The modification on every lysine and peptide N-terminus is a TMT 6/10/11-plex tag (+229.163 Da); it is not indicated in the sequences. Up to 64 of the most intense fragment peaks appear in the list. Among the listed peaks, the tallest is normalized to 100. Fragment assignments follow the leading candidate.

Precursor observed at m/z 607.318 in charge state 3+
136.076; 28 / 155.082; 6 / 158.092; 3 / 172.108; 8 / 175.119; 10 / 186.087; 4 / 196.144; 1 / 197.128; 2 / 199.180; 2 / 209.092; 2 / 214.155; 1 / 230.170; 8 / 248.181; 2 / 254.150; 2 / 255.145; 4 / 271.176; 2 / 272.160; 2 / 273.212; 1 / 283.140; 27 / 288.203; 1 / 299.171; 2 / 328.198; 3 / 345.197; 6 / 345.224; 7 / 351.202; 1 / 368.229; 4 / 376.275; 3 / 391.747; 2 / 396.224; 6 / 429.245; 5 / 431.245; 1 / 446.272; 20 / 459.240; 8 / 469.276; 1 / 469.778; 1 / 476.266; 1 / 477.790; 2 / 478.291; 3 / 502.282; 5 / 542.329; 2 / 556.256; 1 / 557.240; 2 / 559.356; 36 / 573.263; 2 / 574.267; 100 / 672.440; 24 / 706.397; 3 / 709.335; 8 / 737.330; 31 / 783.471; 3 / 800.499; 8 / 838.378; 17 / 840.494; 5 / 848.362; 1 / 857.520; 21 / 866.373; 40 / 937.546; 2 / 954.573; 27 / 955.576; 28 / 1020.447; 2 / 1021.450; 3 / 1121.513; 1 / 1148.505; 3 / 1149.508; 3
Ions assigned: {"y1 +R": 175.119, "y2 +L": 288.203, "y3 +G": 345.224, "y4 +T": 446.272, "y5 +I": 559.356, "y6 +I": 672.440, "y7 +Q": 800.499, "y8 +G": 857.520, "y9 +P": 954.573, "y9 2+": 477.790, "b1 +D": 345.197, "b2 +N": 459.240, "b3 +D": 574.267, "b4 +Y": 737.330, "b5 +E": 866.373, "b7 +PG": 1020.447, "b8 +Q": 1148.505, "y1-NH3": 158.092, "y2-NH3": 271.176, "y3-NH3": 328.198, "y4-NH3": 429.245, "y5-NH3": 542.329, "y7-NH3": 783.471, "y7-H2O 2+": 391.747, "y8-NH3": 840.494, "y9-NH3": 937.546, "y9-NH3 2+": 469.276, "b3-H2O": 556.256, "b3-NH3": 557.240, "b5-H2O": 848.362, "a2": 431.245, "a4": 709.335, "a5": 838.378, "internal-PG": 155.082, "internal-GQ": 186.087, "internal-ITG-H2O": 254.150, "internal-ITG": 272.160, "internal-PGQ": 283.140, "internal-GQI": 299.171, "internal-PGQI": 396.224, "Imm-Y": 136.076, "cleaved tag": 230.170, "y9 2+ isotope": 478.291, "y9 isotope": 955.576, "b7 isotope": 1021.450, "b8 isotope": 1149.508}
Best hit: DNDYEPGQIITGLR
ID confidence: 99%
Alternative assignments: none
Modifications: only the fixed ones | Calculated mass: 1818.9315 Da | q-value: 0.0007 | From protein: Probable cytochrome P450 28a5 (Cyp28a5, Q9V419) | Measured neutral mass: 1818.932 Da

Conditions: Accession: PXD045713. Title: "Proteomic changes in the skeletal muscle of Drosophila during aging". Taxonomy: Drosophila melanogaster. Conditions of this sample: run type: fraction series; strain: w1118; material: thorax (skeletal muscle), male; mixed conditions: age 1 week and 8 weeks; fraction: 7. Protease: trypsin. The spectra come from Orbitrap Fusion, and fragmentation was by HCD.